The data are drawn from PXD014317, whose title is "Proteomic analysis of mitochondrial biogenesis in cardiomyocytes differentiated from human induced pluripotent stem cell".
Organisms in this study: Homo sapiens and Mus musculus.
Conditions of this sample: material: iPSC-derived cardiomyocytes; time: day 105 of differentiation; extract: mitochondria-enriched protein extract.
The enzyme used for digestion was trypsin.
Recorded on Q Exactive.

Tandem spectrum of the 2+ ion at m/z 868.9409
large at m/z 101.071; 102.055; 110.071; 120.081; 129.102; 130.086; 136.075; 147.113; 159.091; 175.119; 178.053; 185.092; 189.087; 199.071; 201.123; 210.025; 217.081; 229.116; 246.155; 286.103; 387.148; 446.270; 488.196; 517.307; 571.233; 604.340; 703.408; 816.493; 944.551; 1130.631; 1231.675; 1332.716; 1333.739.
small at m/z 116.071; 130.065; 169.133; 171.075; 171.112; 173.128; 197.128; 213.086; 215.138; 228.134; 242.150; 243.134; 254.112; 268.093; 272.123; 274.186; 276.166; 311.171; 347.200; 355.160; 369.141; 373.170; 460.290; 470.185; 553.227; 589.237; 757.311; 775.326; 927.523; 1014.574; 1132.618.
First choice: DTSTTTWQIVSATVAR
Match probability: 0.99
Elemental formula: C74H121N21O27; Monoisotopic mass: 1735.8741 Da; Matched intensity: 57%; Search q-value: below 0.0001; Protein: Titin (TTN, Q8WZ42); Precursor neutral mass: 1735.867 Da
Ions assigned:
101.071: imm. Q
159.091: imm. W
171.112: int VA
173.128: int TV-CO
175.119: y1
189.087: a2
199.071: b2-H2O
201.123: int TV
217.081: b2
242.150: int QI
246.155: y2
286.103: b3-H2O
387.148: b4-H2O
446.270: y4
488.196: b5-H2O
517.307: y5
604.340: y6
703.408: y7
775.326: b7-H2O
816.493: y8
927.523: y9-NH3
944.551: y9
1130.631: y10
1231.675: y11
1332.716: y12